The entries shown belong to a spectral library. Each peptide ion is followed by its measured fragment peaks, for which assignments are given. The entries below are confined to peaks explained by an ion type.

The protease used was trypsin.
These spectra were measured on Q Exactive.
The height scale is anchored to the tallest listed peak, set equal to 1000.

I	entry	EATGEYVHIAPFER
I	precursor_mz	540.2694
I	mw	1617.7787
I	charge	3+
|mass/charge|I(rel)|annotation|
|---:|---:|---:|
|136.076|1000|Imm-Y|
|619.322|706|y5|
|869.465|701|y7|
|110.072|574|Imm-H|
|732.406|563|y6|
|548.285|362|y4|
|120.081|284|Imm-F|
|173.092|272|a2|
|175.119|266|y1|
|102.056|214|a1|
|223.156|178|int(HI-28)|
|159.077|147|int(TG)|
|183.077|144|b2-18|
|187.072|113|int(GE)|
|288.120|111|int(TGE)|
|531.257|110|y4-17|
|350.134|104|int(GEY)|
|400.198|94|int(YVH)|
|237.136|94|int(VH)|
|251.151|90|int(HI)|
|968.527|87|y8|
|201.087|86|b2|
|265.118|53|int(EY-28)|
|209.141|43|int(VH-28)|
|284.123|43|b3-18|
|602.298|41|y5-17|
|249.124|37|int(FE-28)|
|1317.663|36|y11|
|293.113|34|int(EY)|
|374.172|33|int(PFE)|
|158.093|33|y1-17|
|131.082|31|int(TG-28)|
|322.188|29|int(HIA)|
|277.119|28|int(FE)|
|350.220|26|int(VHI)|
|1131.599|26|y9|
|451.232|26|y3|
|316.166|14|int(APF)|
|434.204|14|y3-17|
|601.317|14|y5-18|
|341.145|14|b4-18|
|287.135|12|y2-17|
Assignment confidence: near certain

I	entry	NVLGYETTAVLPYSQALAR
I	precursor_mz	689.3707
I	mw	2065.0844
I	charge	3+
|mass/charge|I(rel)|annotation|
|---:|---:|---:|
|905.485|1000|y8|
|186.124|340|a2|
|136.076|233|Imm-Y|
|645.370|184|y6|
|808.434|172|y7|
|214.119|147|b2|
|233.130|120|int(PY-28)|
|175.119|113|y1|
|1018.575|87|y9|
|1117.635|48|y10|
|261.125|47|int(PY)|
|327.203|44|b3|
|558.333|38|y5|
|171.113|33|int(LG)|
|287.135|31|int(SQA)|
|430.277|29|y4|
|216.098|28|int(SQ)|
|932.447|27|b9-17|
|888.458|26|y8-17|
|313.187|25|int(QAL)|
|1188.671|24|y11|
|193.097|24|int(GY-28)|
|158.092|23|y1-17|
|359.240|22|y3|
|293.114|22|int(YE)|
|348.156|21|int(PYS)|
|101.071|21|Imm-Q|
|143.118|20|int(LG-28)|
|221.092|19|int(GY)|
|660.332|17|int(PYSQAL)|
|284.197|17|int(AVL)|
|102.056|16|Imm-E|
|213.160|16|int(VL)|
|185.165|15|int(VL-28)|
|173.092|14|int(TA)|
|931.448|13|b9-18|
|185.129|12|int(AL)|
|463.219|12|int(LGYE)|
|272.160|11|int(TAV)|
Assignment confidence: near certain

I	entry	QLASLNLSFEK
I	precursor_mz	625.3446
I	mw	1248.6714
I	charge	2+
|mass/charge|I(rel)|annotation|
|---:|---:|---:|
|120.081|1000|Imm-F|
|214.155|943|a2|
|737.383|644|y6|
|129.102|605|y1-18|
|510.257|602|y4|
|1008.529|574|y9|
|147.113|485|y1|
|258.146|462|y2-18|
|224.140|428|b2-18|
|173.129|420|int(SL-28)|
|423.223|390|y3|
|141.066|294|int(AS-18)|
|228.134|266|int(LN)|
|276.156|265|y2|
|315.166|262|int(SLN)|
|623.340|259|y5|
|296.160|255|b3-17|
|609.334|234|b6-18|
|101.071|213|a1|
|201.123|208|int(SL)|
|937.497|203|y8|
|131.082|200|int(AS-28)|
|235.107|194|int(SF)|
|225.124|182|b2-17|
|242.150|157|b2|
|183.113|153|int(SL-18)|
|159.076|151|int(AS)|
|850.473|146|y7|
|207.112|137|int(SF-28)|
|313.188|125|b3|
|720.354|124|y6-17|
|295.175|120|b3-18|
|102.055|95|Imm-E|
|809.452|93|b8-18|
|386.203|88|int(ASLN)|
|200.140|85|int(LN-28)|
|249.124|64|int(FE-28)|
|383.192|62|b4-17|
|496.275|56|b5-17|
|277.120|53|int(FE)|
|364.151|47|int(SFE)|
|462.238|46|int(NLSF)|
Assignment confidence: near certain

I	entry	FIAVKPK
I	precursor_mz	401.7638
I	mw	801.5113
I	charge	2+
|mass/charge|I(rel)|annotation|
|---:|---:|---:|
|120.081|1000|Imm-F|
|129.103|834|y1-18|
|244.166|438|y2|
|233.165|428|a2|
|542.364|264|y5|
|372.261|107|y3|
|226.155|94|y2-18|
|147.113|66|y1|
|130.086|50|y1-17|
|171.113|40|int(AV)|
|261.159|37|b2|
|185.129|33|int(IA)|
|228.171|27|int(VK)|
|471.325|21|y4|
Assignment confidence: near certain